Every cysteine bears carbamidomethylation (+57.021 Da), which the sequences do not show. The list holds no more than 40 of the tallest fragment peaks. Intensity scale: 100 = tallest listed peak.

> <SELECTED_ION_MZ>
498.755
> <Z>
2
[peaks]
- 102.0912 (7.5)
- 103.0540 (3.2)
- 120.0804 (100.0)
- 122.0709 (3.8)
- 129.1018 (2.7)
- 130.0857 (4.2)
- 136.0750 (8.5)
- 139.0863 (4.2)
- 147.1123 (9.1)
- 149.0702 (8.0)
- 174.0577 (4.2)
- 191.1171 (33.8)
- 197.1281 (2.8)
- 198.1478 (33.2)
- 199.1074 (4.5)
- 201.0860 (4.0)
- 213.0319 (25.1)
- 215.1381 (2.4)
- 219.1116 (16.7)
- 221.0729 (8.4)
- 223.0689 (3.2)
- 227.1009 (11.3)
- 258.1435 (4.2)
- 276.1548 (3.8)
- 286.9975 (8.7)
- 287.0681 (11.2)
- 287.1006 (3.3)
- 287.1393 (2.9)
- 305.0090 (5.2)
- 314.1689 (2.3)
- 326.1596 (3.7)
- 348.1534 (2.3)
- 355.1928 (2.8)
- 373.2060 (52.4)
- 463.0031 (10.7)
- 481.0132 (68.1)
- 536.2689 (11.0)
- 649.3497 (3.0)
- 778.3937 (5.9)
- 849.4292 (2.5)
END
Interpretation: FAEIYPEK
Match confidence: firm, 99%
Formula: C48H69N9O14 | Matched intensity: 56% | Bonds covered: 7 of 7 | Termini: one end was not made by the enzyme
Fragment matches:
* 147.1123 = y1+
* 276.1548 = y2+
* 373.2060 = y3+
* 536.2689 = y4+
* 649.3497 = y5+
* 778.3937 = y6+
* 849.4292 = y7+
* 219.1116 = b2+
* 348.1534 = b3+
* 129.1018 = y1-H2O+
* 130.0857 = y1-NH3+
* 258.1435 = y2-H2O+
* 355.1928 = y3-H2O+
* 191.1171 = a2+
* 199.1074 = int(PE-CO)
* 201.0860 = int(AE)
* 227.1009 = int(PE)
* 314.1689 = int(AEI)
* 120.0804 = immonium F
* 136.0750 = immonium Y

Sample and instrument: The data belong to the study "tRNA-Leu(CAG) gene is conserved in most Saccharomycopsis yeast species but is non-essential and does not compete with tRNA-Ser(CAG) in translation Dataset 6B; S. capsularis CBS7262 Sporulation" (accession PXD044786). Organism(s): Saccharomycopsis capsularis. The proteins had been digested by trypsin. Spectrometer: Q Exactive. Charge deconvolution was applied to those fragments whose charge was readable.